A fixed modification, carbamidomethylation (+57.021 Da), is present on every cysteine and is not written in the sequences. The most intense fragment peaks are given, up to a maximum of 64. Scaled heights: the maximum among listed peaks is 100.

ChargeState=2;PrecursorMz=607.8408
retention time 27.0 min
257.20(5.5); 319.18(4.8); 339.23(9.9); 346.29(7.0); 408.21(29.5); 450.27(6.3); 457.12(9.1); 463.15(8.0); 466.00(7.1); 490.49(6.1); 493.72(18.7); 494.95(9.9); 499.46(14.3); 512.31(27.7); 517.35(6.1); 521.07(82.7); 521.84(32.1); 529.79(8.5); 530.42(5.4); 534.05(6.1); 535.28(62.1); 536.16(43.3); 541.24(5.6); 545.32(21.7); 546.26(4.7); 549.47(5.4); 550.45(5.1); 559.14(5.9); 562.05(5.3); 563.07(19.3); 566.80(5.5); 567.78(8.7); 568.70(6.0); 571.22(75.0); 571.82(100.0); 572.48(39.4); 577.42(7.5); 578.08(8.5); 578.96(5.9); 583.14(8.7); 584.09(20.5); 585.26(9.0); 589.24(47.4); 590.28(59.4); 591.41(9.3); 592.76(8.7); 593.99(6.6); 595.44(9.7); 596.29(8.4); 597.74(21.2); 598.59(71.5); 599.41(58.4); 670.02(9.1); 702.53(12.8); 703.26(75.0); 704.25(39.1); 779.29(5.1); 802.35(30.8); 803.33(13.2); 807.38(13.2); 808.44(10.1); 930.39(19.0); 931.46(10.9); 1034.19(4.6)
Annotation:
703.26: y_7+
598.59: precursor-H2O++
704.25: y_7+ isotope
802.35: y_8+
408.21: y_4+
512.31: b_5+
545.32: y_5+
930.39: y_9+
807.38: b_8+
803.33: y_8+ isotope
931.46: y_9+ isotope
529.79: y_10++
466.00: y_9++
257.20: a_3+
779.29: a_8+
546.26: y_5+ isotope
Proposed sequence: GVQQVTGHGGLR[Label:13C(6)] - 0.99
Modifications: a heavy SILAC label on R12 | Chemical formula: C44[13C]6H85N19O16 | Calculated monoisotopic mass: 1213.6623 Da | Error: +3.9 ppm | Share of listed intensity explained: 29% | Bonds covered: 6 of 11 | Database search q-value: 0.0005 | Source protein: NADH dehydrogenase [ubiquinone] 1 alpha subcomplex subunit 12 (Ndufa12, Q7TMF3) | Residues: 10-21 | Taxon: Mus musculus | Precursor neutral mass: 1213.667 Da | Order taken from the database: G1-V2, T6-G7, G9-R12

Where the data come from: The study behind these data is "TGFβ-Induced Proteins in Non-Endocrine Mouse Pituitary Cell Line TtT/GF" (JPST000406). In terms of species, the sample is from Mus musculus. The sample: strain: TtT/GF; material: cultured cells; silac mix: vehicle (light) and SB431542 TGFβ receptor I inhibitor (heavy); fraction: fraction 22. Proteolytic enzyme: trypsin. The data come from LTQ Orbitrap. MS2 resolution: low (0.5 m/z tolerance).